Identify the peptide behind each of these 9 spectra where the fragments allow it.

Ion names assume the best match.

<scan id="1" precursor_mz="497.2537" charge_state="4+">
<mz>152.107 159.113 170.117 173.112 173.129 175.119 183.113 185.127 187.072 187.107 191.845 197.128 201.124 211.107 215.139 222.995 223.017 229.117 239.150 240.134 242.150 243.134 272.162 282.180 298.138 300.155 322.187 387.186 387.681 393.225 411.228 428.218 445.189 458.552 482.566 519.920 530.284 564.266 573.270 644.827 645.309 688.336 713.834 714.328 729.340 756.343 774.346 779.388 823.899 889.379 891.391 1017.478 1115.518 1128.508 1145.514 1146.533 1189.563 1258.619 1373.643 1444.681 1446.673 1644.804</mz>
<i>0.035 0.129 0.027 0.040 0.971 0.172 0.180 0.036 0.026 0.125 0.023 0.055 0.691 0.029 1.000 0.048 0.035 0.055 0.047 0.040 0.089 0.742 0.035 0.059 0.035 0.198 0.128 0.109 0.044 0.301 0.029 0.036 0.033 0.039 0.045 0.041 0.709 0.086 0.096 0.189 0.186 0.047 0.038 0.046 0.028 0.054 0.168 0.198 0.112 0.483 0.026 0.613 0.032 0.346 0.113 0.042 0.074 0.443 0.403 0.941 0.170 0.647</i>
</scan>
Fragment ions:
215.14 a(2)
173.13 int(SL-CO)
1444.68 y(12)
243.13 b(2)
530.28 y(4)
201.12 int(SL)
1644.80 y(14)
1017.48 y(8)
889.38 y(7)
1258.62 y(10)
1373.64 y(11)
1128.51 y(9)-NH3
393.23 y(3)
300.16 int(LAD)
779.39 y(13)++
645.31 y(5)
183.11 int(SL-H2O)
175.12 y(1)
774.35 y(6)
159.11 int(VS-CO)
322.19 y(2)
187.11 int(VS)
823.90 b(15)-H2O++
387.19 int(SLAD)
573.27 y(9)++
242.15 int(LQ)
564.27 y(9)-H2O++
229.12 int(EV)
756.34 y(6)-H2O
714.33 y(12)-NH3++
387.68 y(6)++
519.92 y(13)+++
458.55 y(11)+++
713.83 y(12)-H2O++
185.13 int(LA)
272.16 int(SLA)
445.19 y(7)++
211.11 int(EV-H2O)
411.23 b(4)-H2O
187.07 int(AD)
Interpretation: LEVSLADLQKDEDHAFR 0.99
Chemical formula: C86H136N24O30; Matched intensity: 90%; Measured neutral mass: 1984.986 Da

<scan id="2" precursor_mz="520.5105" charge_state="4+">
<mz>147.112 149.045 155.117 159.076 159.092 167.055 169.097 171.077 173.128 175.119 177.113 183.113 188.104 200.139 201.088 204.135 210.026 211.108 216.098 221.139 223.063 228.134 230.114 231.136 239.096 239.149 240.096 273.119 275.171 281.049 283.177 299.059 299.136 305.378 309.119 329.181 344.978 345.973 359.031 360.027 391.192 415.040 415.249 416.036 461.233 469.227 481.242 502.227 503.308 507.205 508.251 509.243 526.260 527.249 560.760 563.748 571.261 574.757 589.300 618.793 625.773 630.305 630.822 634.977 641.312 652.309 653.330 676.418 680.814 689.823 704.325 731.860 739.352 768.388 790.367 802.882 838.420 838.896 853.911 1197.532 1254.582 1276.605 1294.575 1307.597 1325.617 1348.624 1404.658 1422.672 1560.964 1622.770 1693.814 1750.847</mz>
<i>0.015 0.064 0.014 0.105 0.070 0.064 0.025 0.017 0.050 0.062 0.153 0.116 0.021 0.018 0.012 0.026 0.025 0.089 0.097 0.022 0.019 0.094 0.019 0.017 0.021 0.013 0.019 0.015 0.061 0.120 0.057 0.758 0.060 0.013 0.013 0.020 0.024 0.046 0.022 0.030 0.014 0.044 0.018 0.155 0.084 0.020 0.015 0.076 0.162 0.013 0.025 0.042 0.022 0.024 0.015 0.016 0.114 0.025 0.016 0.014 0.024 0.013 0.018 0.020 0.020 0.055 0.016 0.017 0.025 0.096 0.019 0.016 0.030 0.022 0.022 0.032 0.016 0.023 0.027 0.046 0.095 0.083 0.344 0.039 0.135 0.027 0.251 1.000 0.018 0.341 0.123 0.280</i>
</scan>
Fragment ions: -
Interpretation: not identified
Measured neutral mass: 2078.013 Da

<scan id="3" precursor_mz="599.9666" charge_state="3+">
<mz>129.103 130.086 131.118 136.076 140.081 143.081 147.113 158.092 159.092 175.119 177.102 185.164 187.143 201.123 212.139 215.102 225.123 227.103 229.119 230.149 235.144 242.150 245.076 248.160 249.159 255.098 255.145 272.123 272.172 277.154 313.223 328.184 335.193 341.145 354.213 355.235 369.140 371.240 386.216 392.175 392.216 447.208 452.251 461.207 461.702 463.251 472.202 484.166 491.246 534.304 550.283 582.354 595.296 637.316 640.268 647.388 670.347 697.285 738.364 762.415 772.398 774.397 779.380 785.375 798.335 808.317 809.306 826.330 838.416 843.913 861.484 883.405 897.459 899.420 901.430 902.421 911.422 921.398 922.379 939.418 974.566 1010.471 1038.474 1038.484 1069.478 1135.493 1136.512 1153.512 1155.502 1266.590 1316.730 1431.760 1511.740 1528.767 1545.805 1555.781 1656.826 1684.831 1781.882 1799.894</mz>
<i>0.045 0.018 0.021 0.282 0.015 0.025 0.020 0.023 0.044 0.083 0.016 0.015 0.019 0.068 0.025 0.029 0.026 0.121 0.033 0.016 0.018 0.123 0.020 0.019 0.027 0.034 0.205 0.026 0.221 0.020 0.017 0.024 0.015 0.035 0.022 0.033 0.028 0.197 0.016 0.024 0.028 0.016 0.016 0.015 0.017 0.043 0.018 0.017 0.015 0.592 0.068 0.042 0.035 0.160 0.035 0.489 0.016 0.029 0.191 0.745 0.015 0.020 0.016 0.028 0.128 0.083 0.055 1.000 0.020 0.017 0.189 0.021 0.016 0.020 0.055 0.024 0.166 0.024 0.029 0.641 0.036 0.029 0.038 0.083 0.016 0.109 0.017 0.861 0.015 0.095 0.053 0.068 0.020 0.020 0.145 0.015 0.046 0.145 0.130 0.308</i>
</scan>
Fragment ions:
136.08 Imm-Y
738.36 y(8)
637.32 y(7)
242.15 b(2)
550.28 y(6)
901.43 y(9)
129.10 y(1)-H2O
159.09 y(3)-H2O++
463.25 y(5)
355.24 b(3)
392.22 y(4)
225.12 b(2)-NH3
147.11 y(1)
248.16 y(2)
130.09 y(1)-NH3
1069.48 y(11)-H2O
897.46 b(9)
230.15 y(2)-H2O
335.19 y(3)
Interpretation: LQLAGVEDAYTSSAGSTK 0.90
Chemical formula: C76H124N20O30; Matched intensity: 13%; Measured neutral mass: 1796.878 Da

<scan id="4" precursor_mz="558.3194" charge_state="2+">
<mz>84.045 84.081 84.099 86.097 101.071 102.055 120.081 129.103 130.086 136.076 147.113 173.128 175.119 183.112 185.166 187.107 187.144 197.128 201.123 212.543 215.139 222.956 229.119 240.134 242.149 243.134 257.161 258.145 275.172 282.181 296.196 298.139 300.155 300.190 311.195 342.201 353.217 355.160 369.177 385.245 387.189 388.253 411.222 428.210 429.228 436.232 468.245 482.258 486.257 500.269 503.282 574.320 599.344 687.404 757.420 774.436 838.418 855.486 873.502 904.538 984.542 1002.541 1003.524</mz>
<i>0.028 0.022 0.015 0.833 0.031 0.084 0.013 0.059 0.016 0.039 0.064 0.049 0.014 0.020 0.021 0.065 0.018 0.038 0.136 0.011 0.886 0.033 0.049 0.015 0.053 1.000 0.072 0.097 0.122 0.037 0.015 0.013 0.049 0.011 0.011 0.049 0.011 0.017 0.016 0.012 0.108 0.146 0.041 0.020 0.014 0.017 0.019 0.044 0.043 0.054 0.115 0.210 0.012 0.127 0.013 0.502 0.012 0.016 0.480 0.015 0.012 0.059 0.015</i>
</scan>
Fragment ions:
243.13 b(2)
215.14 a(2)
86.10 Imm-L/I
774.44 y(7)
873.50 y(8)
574.32 y(5)
388.25 y(3)
201.12 int(SL)
687.40 y(6)
275.17 y(2)
503.28 y(4)
387.19 int(SLAD)
258.15 y(2)-NH3
102.06 Imm-E
257.16 y(2)-H2O
187.11 int(VS)
147.11 y(1)
1002.54 y(9)
129.10 y(1)-H2O
242.15 int(LQ)
300.16 int(LAD)
173.13 int(SL-CO)
342.20 b(3)
229.12 int(EV)
486.26 y(4)-NH3
411.22 b(4)-H2O
282.18 int(VSL-H2O)
101.07 Imm-Q
84.05 Imm-E-H2O
84.08 Imm-K-NH3
428.21 int(ADLQ)
183.11 int(SL-H2O)
130.09 y(1)-NH3
855.49 y(8)-H2O
984.54 y(9)-H2O
300.19 int(VSL)
Interpretation: LEVSLADLQK 0.99
Chemical formula: C49H86N12O17; Matched intensity: 92%; Measured neutral mass: 1114.624 Da

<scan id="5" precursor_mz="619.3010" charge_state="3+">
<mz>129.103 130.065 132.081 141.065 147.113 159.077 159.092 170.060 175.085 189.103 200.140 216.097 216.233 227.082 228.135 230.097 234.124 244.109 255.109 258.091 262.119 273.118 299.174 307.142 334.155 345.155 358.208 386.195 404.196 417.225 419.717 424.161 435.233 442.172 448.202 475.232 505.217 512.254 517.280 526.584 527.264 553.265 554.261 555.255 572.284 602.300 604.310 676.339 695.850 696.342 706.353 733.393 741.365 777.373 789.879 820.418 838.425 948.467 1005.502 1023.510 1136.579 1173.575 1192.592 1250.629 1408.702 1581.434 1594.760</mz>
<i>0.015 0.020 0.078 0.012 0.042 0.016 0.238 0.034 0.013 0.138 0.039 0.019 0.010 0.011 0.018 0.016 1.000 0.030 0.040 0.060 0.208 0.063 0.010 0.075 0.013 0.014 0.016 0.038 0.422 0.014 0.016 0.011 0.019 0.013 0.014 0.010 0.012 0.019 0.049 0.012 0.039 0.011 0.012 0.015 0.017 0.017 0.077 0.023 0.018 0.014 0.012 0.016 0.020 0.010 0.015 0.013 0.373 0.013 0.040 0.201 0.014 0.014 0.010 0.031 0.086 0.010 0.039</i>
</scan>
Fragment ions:
234.12 a(2)
404.20 y(3)
838.43 y(7)
159.09 Imm-W
262.12 b(2)
1023.51 y(9)
1408.70 y(13)
604.31 y(5)
307.14 y(2)
273.12 int(GTN)
258.09 int(PC[+57.0215])
517.28 y(4)
147.11 y(1)
1005.50 y(9)-H2O
255.11 int(GTN-H2O)
1594.76 y(14)
200.14 int(NL-CO)
1250.63 y(11)
244.11 b(2)-H2O
676.34 y(12)++
741.37 y(6)
512.25 y(9)++
216.10 int(TN)
435.23 int(PHSL)
695.85 y(13)-H2O++
228.14 int(NL)
159.08 int(GT)
230.10 int(PC[+57.0215]-CO)
419.72 y(7)++
129.10 y(1)-H2O
345.16 int(WGT)
1136.58 y(10)
696.34 y(13)-NH3++
448.20 b(3)
820.42 y(7)-H2O
334.16 int(FW)
948.47 y(8)-H2O
505.22 b(4)
141.07 int(GT-H2O)
475.23 y(8)-NH3++
Interpretation: [+57.0215]-GFWGTNLGQPHSLPC[+57.0215]K 0.70
Measured neutral mass: 1854.881 Da

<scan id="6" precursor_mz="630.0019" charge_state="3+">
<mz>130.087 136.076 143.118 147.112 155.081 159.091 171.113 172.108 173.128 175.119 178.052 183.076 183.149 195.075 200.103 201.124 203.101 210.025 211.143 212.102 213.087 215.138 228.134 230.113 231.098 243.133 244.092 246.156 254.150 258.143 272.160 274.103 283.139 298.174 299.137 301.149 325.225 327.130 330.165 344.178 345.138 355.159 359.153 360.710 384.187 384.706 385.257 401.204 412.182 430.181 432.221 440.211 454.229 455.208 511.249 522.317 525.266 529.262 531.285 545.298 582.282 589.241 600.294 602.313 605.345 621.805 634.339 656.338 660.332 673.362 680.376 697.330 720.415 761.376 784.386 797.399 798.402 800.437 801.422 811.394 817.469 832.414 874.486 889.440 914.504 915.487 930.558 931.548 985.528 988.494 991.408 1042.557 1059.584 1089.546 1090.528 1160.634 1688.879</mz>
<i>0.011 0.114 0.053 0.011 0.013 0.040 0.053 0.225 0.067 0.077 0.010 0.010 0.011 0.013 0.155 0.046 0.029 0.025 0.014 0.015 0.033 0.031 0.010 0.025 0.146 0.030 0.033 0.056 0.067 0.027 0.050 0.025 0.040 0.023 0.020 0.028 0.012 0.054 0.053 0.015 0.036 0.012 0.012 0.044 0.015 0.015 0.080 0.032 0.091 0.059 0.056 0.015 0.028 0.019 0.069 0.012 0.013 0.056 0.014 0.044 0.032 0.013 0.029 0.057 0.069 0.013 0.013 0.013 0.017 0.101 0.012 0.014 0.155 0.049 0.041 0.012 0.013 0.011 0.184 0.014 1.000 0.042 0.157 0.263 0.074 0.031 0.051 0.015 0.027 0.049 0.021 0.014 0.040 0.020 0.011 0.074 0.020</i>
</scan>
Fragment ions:
817.47 y(7)
172.11 a(2)
720.42 y(6)
200.10 b(2)
231.10 int(TE)
412.18 b(4)-H2O
385.26 y(3)
175.12 y(1)
1160.63 y(10)
511.25 b(5)-H2O
605.35 y(5)-H2O
529.26 b(5)
143.12 int(VA-CO)
330.17 int(TEV)
171.11 int(VA)
930.56 y(8)
360.71 y(6)++
1059.58 y(9)
283.14 b(3)-H2O
213.09 int(TE-H2O)
401.20 int(ATEV)
582.28 b(6)-H2O
215.14 int(EL-CO)
243.13 int(EL)
600.29 b(6)
203.10 int(TE-CO)
301.15 b(3)
230.11 int(QT)
1688.88 y(15)
212.10 int(QT-H2O)
811.39 b(8)-H2O
211.14 int(LP)
1042.56 y(9)-NH3
680.38 y(12)++
522.32 y(4)
800.44 y(7)-NH3
183.15 int(LP-CO)
Interpretation: [+57.0215]-AATEVAQTELPPTHPIR 0.70
Measured neutral mass: 1886.984 Da

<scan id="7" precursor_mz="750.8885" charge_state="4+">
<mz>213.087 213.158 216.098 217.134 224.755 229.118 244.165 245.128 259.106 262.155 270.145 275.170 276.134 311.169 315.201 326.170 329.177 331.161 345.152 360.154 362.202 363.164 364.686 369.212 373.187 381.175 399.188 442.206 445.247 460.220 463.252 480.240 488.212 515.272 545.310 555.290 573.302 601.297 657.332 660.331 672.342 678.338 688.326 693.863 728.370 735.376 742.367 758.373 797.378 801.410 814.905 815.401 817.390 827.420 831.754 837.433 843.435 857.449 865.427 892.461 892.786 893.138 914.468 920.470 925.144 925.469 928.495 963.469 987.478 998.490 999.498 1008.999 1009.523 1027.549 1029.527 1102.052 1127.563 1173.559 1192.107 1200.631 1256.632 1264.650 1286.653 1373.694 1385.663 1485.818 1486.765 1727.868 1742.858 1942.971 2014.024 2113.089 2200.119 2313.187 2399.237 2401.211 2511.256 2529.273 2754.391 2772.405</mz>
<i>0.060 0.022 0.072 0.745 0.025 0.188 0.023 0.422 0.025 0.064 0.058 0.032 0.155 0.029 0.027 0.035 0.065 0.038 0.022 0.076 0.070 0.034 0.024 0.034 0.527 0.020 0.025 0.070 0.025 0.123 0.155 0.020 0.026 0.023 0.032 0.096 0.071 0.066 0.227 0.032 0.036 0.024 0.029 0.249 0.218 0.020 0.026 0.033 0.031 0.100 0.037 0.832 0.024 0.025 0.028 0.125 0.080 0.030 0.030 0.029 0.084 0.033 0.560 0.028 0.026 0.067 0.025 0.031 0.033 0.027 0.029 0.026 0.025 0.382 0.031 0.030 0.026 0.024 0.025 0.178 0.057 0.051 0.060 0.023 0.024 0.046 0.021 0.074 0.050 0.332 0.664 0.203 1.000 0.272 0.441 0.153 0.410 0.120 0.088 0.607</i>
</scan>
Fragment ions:
2200.12 y(21)
815.40 y(8)
217.13 int(PF-CO)
2014.02 y(19)
2772.41 y(26)
914.47 y(9)
373.19 int(PFQ)
245.13 int(PF)
2511.26 y(24)-NH3
1027.55 y(10)
1942.97 y(18)
2313.19 y(22)
693.86 y(26)++++
657.33 y(6)
728.37 y(7)
2113.09 y(20)
229.12 b(2)
1200.63 y(23)++
276.13 int(FQ)
463.25 y(5)
460.22 int(PFQS)
801.41 b(7)
2754.39 y(26)-H2O
843.44 y(24)+++
360.15 int(DPF)
216.10 int(QS)
573.30 a(5)
362.20 y(4)
601.30 b(5)
213.09 int(DP)
1264.65 y(24)++
1742.86 y(16)
326.17 b(3)
363.16 int(FQS)
987.48 b(18)++
660.33 a(6)
275.17 y(3)
963.47 y(18)-NH3++
797.38 y(8)-H2O
892.46 y(25)+++
688.33 b(6)
998.49 y(19)-H2O++
488.21 int(DPFQ)
1127.56 b(11)-H2O
1192.11 y(23)-NH3++
1009.52 y(10)-H2O
445.25 y(5)-H2O
364.69 y(7)++
345.15 int(FQS-H2O)
213.16 int(VL)
Interpretation: LDPFQSLSVASIERDESVLVSAH[+57.0215]TSAGK 0.75
Measured neutral mass: 2999.525 Da

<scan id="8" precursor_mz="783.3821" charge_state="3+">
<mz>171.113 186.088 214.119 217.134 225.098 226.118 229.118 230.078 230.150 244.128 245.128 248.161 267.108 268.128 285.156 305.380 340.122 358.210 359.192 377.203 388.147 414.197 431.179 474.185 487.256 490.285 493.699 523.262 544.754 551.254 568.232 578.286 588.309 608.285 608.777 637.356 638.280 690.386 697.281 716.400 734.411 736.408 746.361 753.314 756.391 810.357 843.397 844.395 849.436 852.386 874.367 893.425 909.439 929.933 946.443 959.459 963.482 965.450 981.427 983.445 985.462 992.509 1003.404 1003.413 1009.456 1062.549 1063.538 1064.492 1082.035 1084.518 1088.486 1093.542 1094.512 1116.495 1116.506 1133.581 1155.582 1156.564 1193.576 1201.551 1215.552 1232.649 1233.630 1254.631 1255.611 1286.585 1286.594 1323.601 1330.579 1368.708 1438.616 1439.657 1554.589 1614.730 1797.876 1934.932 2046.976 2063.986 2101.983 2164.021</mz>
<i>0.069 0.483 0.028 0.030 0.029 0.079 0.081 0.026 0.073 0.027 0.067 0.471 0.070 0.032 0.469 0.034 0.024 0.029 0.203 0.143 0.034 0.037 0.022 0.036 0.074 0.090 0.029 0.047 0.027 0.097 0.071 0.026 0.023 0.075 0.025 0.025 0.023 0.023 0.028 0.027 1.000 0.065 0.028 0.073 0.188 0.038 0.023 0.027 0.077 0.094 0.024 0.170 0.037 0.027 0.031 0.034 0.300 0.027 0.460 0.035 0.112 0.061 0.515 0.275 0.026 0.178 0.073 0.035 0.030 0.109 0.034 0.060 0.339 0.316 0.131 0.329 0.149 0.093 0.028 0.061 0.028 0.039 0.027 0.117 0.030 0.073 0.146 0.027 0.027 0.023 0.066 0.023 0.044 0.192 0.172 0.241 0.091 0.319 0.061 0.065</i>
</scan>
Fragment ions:
734.41 y(6)
186.09 b(2)
248.16 y(2)
285.16 b(3)
1133.58 y(10)
2063.99 y(18)
1116.50 b(10)
963.48 y(8)
1003.41 b(9)
1934.93 y(17)
359.19 y(3)-H2O
1614.73 b(15)
1062.55 y(9)
1797.88 y(16)
1286.59 b(12)
377.20 y(3)
551.25 b(5)
852.39 b(8)
2046.98 y(18)-NH3
490.29 y(4)
229.12 int(VE)
849.44 y(7)
608.29 b(11)++
487.26 int(PFIE)
753.31 b(7)
230.15 y(2)-H2O
267.11 int(EH)
171.11 int(AV)
245.13 int(PF)
523.26 y(9)-NH3++
1232.65 y(11)
414.20 b(4)
959.46 y(17)-NH3++
268.13 b(3)-NH3
946.44 y(8)-NH3
1082.04 y(19)++
217.13 int(PF-CO)
225.10 int(HS)
493.70 b(9)-NH3++
358.21 int(PFI)
1215.55 b(11)
214.12 int(VN)
716.40 y(6)-H2O
929.93 b(17)++
230.08 int(ND)
637.36 y(5)
340.12 int(HSD)
638.28 b(6)
Interpretation: NAVEHSDVEIVAVNDPFIETK and a sodium ion in place of a proton (+21.982 Da), position not fixed by the fragments 0.90
Measured neutral mass: 2347.124 Da

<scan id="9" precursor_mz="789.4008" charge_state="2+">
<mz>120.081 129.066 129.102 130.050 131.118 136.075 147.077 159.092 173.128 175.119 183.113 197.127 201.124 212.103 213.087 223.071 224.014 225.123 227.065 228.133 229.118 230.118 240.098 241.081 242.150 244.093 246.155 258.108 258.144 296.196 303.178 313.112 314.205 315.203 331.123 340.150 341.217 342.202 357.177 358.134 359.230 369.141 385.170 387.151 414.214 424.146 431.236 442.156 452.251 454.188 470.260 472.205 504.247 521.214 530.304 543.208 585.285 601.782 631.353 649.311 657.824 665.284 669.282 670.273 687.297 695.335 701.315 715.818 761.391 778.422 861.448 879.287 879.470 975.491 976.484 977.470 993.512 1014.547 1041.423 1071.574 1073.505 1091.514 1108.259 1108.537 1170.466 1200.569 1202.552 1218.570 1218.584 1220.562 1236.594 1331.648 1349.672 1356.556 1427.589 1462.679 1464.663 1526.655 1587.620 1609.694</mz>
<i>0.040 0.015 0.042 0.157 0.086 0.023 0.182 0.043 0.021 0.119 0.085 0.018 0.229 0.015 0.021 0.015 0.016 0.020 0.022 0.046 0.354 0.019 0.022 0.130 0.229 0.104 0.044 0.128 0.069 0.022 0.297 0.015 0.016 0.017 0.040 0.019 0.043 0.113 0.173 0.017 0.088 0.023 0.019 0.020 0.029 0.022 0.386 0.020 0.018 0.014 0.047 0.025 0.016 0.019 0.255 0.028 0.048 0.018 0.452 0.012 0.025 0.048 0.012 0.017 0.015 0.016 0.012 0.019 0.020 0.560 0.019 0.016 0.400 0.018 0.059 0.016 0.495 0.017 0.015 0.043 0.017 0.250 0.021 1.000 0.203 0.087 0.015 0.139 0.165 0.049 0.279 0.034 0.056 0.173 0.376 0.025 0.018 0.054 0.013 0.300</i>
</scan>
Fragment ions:
1108.54 y(10)
778.42 y(7)
993.51 y(9)
631.35 y(6)
879.47 y(8)
431.24 y(4)
229.12 b(2)
303.18 y(3)
1236.59 y(11)
530.30 y(5)
1091.51 y(10)-NH3
201.12 a(2)
242.15 int(LQ)
357.18 int(DLQ)
1218.58 y(11)-H2O
175.12 y(1)
342.20 b(3)
244.09 int(QD)
976.48 y(9)-NH3
1349.67 y(12)
585.29 b(5)
470.26 b(4)
228.13 int(VQ)
246.16 y(2)
120.08 Imm-F
331.12 int(DNT)
414.21 y(4)-NH3
472.21 int(DLQD)
761.39 y(7)-NH3
452.25 b(4)-H2O
358.13 int(QDN)
314.21 a(3)
313.11 int(DNT-H2O)
129.07 int(GA)
Interpretation: LDLQDNTFTVQGAR 0.99
Chemical formula: C67H108N20O24; Matched intensity: 65%; Measured neutral mass: 1576.787 Da

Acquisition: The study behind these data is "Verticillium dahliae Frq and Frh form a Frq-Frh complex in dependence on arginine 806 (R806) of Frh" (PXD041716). Biological source: Verticillium dahliae JR2. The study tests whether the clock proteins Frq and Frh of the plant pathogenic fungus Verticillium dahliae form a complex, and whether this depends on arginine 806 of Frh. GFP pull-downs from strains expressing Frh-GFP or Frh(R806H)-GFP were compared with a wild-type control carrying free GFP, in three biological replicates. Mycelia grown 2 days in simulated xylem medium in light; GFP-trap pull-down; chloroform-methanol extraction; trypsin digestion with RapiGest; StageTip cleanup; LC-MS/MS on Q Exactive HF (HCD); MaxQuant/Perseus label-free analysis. Proteins were proteolysed with trypsin. Instrument = Q Exactive HF. Where isotope peaks gave a fragment's charge, it was converted to its singly charged m/z.